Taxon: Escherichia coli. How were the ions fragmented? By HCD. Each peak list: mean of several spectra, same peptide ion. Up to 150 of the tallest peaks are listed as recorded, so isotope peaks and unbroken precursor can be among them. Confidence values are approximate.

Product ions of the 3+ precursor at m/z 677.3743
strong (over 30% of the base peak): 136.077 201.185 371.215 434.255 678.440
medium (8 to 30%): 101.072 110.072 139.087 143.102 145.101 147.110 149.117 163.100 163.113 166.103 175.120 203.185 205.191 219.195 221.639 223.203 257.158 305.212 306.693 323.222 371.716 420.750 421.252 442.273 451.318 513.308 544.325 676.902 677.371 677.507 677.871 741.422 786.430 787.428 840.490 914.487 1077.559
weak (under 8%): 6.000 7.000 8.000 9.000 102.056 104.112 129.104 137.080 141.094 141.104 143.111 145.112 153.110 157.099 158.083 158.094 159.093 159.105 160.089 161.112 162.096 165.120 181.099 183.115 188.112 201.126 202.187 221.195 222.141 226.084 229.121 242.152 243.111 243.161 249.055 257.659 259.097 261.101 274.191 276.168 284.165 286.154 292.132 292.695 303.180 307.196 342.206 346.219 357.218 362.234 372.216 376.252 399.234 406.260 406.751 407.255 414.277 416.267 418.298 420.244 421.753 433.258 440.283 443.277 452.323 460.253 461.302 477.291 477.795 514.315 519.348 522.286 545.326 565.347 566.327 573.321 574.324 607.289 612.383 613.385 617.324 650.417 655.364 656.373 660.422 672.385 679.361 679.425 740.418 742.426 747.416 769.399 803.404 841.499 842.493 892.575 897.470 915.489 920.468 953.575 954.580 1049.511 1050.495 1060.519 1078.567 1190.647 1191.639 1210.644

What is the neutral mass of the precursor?
2029.101 Da, i.e. (m/z − 1.00728) × 3.

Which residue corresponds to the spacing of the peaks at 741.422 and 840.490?
Subtraction gives 99.068, which matches the residue mass of valine (V) (99.068).

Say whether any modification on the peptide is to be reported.
Yes. The peptide carries the following: an iTRAQ 8-plex tag on the N-terminus.

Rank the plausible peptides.
[+304.2054]-HAVEVLYQNQGALQR [very strong]

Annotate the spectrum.
175.120,y1+
303.180,y2+
416.267,y3+
544.325,y5+
672.385,y6+
786.430,y7+
914.487,y8+
1077.559,y9+
1190.647,y10+
442.273,b1+
221.639,b1++
513.308,b2+
257.158,b2++
612.383,b3+
306.693,b3++
741.422,b4+
371.215,b4++
840.490,b5+
420.750,b5++
953.575,b6+
477.291,b6++
158.094,y1-NH3+
286.154,y2-NH3+
399.234,y3-NH3+
655.364,y6-NH3+
769.399,y7-NH3+
897.470,y8-NH3+
1060.519,y9-NH3+
414.277,a1+
677.371,precursor+++
201.126,int. VE-CO
229.121,int. VE
242.152,int. LQ
243.111,int. QN
292.132,int. YQ
342.206,int. EVL
101.072,Q immonium
102.056,E immonium
110.072,H immonium
136.077,Y immonium
305.212,intact tag
137.080,Y immonium iso1
222.141,b1++ iso1
257.659,b2++ iso1
307.196,b3++ iso1
371.716,b4++ iso1
372.216,b4++ iso2
421.252,b5++ iso1
421.753,b5++ iso2
443.277,b1+ iso1
477.795,b6++ iso1
514.315,b2+ iso1
545.326,y5+ iso1
613.385,b3+ iso1
742.426,b4+ iso1
787.428,y7+ iso1
841.499,b5+ iso1
842.493,b5+ iso2
915.489,y8+ iso1
954.580,b6+ iso1
1078.567,y9+ iso1
1191.639,y10+ iso1

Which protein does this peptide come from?
3-deoxy-D-manno-octulosonic acid transferase (waaA, P0AC75), residues 397 to 411.

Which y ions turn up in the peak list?
y1, y2, y3, y5, y6, y7, y8, y9 and y10.

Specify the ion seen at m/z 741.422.
The ion b4+ gives the peak at m/z 741.422; it corresponds to the first 4 residues (HAVE), charge 1+.

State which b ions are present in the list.
b1, b2, b3, b4, b5 and b6.